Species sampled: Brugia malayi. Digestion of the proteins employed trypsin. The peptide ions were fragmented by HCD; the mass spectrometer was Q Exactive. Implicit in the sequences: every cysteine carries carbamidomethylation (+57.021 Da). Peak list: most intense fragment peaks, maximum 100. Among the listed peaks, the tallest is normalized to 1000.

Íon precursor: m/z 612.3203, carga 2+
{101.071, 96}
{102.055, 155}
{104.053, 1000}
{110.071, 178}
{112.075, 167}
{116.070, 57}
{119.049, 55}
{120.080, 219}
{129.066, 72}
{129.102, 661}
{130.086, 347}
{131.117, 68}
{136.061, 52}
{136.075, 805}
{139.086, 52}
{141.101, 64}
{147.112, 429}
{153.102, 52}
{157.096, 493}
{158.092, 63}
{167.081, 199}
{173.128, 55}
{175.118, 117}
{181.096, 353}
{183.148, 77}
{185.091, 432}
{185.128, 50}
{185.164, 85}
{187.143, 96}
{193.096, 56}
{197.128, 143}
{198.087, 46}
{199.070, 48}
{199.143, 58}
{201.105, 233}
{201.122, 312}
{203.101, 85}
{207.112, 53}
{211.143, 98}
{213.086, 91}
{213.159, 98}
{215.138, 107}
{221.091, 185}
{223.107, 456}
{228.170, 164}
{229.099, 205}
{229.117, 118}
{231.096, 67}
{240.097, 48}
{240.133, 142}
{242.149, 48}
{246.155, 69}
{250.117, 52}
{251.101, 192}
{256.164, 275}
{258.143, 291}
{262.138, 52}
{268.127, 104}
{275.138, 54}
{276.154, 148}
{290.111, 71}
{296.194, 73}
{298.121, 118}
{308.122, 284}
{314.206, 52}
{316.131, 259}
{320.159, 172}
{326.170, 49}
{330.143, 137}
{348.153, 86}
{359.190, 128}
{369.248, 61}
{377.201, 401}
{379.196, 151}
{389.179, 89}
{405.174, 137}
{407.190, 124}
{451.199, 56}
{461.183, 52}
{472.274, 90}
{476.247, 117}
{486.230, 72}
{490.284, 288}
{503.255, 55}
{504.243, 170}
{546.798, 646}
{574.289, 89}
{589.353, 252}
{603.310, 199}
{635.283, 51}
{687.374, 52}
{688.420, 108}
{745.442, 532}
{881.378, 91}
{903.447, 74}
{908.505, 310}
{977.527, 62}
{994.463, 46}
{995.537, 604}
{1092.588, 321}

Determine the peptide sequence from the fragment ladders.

The precursor ion at m/z 612.3203 carries charge 2+, so its neutral mass is 1222.626 Da.

The y ions, taken from the C-terminus, build up from water plus a proton (19.018):
y1 147.112: +128.094 = K
y2 276.154: +129.042 = E
y3 377.201: +101.047 = T
y4 490.284: +113.083 = L/I
y5 589.353: +99.069 = V
y6 688.420: +99.067 = V
y7 745.442: +57.022 = G
y8 908.505: +163.063 = Y
y9 995.537: +87.032 = S
y10 1092.588: +97.051 = P
Last y -> MH+ (whole peptide): 131.05 = M

b ladder as read from the N-terminus, with a proton (1.007) as the base:
b2 229.099: +228.092 = a gap that fits D + L/I, or E + V, or M + P, or N + N (order open)
b3 316.131: +87.032 = S
b? 635.283: +319.152 = a gap that fits R + Y (order open)

This spectrum was matched to MPSYGVVLTEK, which has a computed mass of 1222.627 Da. These steps cannot tell L from I.

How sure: 99%
Fragment ions: 147.112 = y1 | 276.154 = y2 | 377.201 = y3 | 490.284 = y4 | 589.353 = y5 | 688.420 = y6 | 745.442 = y7 | 908.505 = y8 | 995.537 = y9 | 1092.588 = y10 | 546.798 = y10²⁺ | 229.099 = b2 | 316.131 = b3 | 635.283 = b6 | 129.102 = y1-H2O | 130.086 = y1-NH3 | 258.143 = y2-H2O | 359.190 = y3-H2O | 472.274 = y4-H2O | 977.527 = y9-H2O | 298.121 = b3-H2O | 461.183 = b4-H2O | 201.105 = a2 | 603.310 = prec-H2O²⁺ | 157.096 = internal GV | 167.081 = internal PS-H2O | 185.091 = internal PS | 185.164 = internal VL-CO | 187.143 = internal LT-CO | 193.096 = internal YG-CO | 197.128 = internal LT-H2O | 199.143 = internal VV | 203.101 = internal TE-CO | 213.086 = internal TE-H2O | 213.159 = internal VL | 215.138 = internal LT | 221.091 = internal YG | 223.107 = internal SY-CO | 231.096 = internal TE | 251.101 = internal SY | 256.164 = internal GVV | 290.111 = internal SYG-H2O | 296.194 = internal VLT-H2O | 308.122 = internal SYG | 314.206 = internal VLT | 320.159 = internal YGV | 330.143 = internal PSY-H2O | 348.153 = internal PSY | 369.248 = internal GVVL | 405.174 = internal PSYG | 407.190 = internal SYGV | 504.243 = internal PSYGV | 102.055 = imm. E | 104.053 = imm. M | 136.075 = imm. Y